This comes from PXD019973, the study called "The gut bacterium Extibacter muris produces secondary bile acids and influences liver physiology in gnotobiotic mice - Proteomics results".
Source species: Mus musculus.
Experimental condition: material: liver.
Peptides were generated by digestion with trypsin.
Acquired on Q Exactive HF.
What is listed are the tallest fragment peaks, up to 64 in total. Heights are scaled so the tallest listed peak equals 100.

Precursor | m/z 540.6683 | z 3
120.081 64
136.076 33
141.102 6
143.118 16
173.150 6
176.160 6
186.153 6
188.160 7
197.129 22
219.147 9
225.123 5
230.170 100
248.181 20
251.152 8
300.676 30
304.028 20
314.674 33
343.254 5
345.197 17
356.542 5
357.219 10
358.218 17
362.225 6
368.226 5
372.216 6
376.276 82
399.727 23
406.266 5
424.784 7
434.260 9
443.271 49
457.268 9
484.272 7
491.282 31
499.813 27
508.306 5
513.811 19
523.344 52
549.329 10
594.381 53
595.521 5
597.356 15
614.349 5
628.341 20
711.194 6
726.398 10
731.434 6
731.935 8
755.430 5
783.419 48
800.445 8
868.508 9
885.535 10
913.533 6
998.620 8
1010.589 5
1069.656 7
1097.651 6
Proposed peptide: (tmt)-DRLEGLLAFK(tmt), 99%
Modifications: a TMT 6/10/11-plex tag on the N-terminus and a TMT 6/10/11-plex tag on K10
Chemical formula: C69[13C]8H128N16[15N]2O19
Calculated mass: 1618.9812 Da
Error: +1.1 ppm
Source protein: Methylglutaconyl-CoA hydratase, mitochondrial (Auh, Q9JLZ3)
Residues: 295-304
Protein's organism: Mus musculus
Neutral mass: 1618.983 Da
Order taken from the database: L3-E4
Annotated peaks:
mz,ion
120.08,imm(F)
230.17,tag ion
251.15,b2^2+
345.20,b1
372.22,b4^2+
376.28,y1
457.27,b6^2+
484.27,b2-17
513.81,b7^2+
523.34,y2
549.33,b8^2+
594.38,y3
597.36,b3-17
614.35,b9-17^2+
726.40,b4-17
783.42,b5-17
800.45,b5
885.54,a6
913.53,b6
1069.66,a8
1097.65,b8